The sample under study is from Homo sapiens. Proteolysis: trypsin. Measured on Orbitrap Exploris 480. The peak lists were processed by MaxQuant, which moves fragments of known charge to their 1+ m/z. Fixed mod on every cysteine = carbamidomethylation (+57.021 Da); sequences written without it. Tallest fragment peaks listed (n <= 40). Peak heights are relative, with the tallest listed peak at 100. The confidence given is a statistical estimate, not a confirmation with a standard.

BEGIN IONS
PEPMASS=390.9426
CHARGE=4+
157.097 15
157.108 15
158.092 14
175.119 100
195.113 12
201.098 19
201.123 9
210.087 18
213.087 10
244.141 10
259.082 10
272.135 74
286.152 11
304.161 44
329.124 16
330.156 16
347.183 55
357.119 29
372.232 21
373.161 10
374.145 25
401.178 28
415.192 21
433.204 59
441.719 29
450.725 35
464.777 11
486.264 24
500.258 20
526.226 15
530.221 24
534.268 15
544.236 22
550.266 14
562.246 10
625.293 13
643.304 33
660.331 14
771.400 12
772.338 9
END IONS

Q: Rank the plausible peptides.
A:
1) RN(deam)EELKEVEEER	99%

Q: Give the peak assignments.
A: 175.119 [y1]; 272.135 [b2]; 433.204 [y3]; 304.161 [y2]; 450.725 [b7^2]; 643.304 [b5]; 441.719 [b7-H2O^2]; 401.178 [b3]; 530.221 [b4]; 544.236 [y4-H2O]; 415.192 [y3-H2O]; 500.258 [b8^2]; 157.108 [y1-H2O]; 158.092 [y1-NH3]; 625.293 [b5-H2O]; 771.400 [b6]; 286.152 [y2-H2O]; 244.141 [a2]; 562.246 [y4]

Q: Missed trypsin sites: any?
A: 2, namely after R1 and K6.

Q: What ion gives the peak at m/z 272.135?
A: m/z 272.135 = b2; the first 2 residues (RN), charge 1+.

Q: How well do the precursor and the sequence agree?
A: A theoretical m/z of 390.9430 puts the error at -0.9 ppm.